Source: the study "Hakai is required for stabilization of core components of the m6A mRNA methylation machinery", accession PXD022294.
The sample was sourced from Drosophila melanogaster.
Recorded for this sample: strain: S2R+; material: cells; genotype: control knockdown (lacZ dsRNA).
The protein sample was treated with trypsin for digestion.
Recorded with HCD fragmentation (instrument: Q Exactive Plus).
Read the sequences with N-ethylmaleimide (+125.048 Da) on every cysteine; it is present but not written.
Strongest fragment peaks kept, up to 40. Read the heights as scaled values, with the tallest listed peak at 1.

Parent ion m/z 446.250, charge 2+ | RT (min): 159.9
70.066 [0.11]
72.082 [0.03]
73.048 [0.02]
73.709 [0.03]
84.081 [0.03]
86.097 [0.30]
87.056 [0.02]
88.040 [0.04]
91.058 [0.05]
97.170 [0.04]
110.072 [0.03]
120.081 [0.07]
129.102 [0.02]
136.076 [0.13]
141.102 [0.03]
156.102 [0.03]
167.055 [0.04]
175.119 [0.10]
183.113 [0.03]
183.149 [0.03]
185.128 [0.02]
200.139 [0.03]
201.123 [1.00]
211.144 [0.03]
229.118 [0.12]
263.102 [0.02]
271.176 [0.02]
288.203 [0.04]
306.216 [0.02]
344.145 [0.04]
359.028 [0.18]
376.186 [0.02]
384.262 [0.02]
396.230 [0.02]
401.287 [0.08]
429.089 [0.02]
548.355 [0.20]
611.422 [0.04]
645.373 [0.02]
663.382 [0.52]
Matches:
1. DIDFLIR, 98%
Theoretical neutral mass: 890.4862 Da; Share of listed intensity explained: 72%; Bond coverage: 5 of 6; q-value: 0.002; Measured neutral mass: 890.485 Da; Order not fixed by the main ion series: D1-I2
Marked peaks:
70.066 [0.11] [?]
72.082 [0.03] [?]
73.048 [0.02] [?]
73.709 [0.03] [?]
84.081 [0.03] [?]
86.097 [0.30] [imm(L/I)]
87.056 [0.02] [?]
88.040 [0.04] [a1]
91.058 [0.05] [?]
97.170 [0.04] [?]
110.072 [0.03] [?]
120.081 [0.07] [imm(F)]
129.102 [0.02] [?]
136.076 [0.13] [?]
141.102 [0.03] [?]
156.102 [0.03] [?]
167.055 [0.04] [?]
175.119 [0.10] [y1]
183.113 [0.03] [?]
183.149 [0.03] [?]
185.128 [0.02] [?]
200.139 [0.03] [?]
201.123 [1.00] [a2]
211.144 [0.03] [?]
229.118 [0.12] [b2]
263.102 [0.02] [int. DF]
271.176 [0.02] [y2-NH3]
288.203 [0.04] [y2]
306.216 [0.02] [?]
344.145 [0.04] [b3]
359.028 [0.18] [?]
376.186 [0.02] [int. IDF]
384.262 [0.02] [y3-NH3]
396.230 [0.02] [?]
401.287 [0.08] [y3]
429.089 [0.02] [?]
548.355 [0.20] [y4]
611.422 [0.04] [?]
645.373 [0.02] [y5-H2O]
663.382 [0.52] [y5]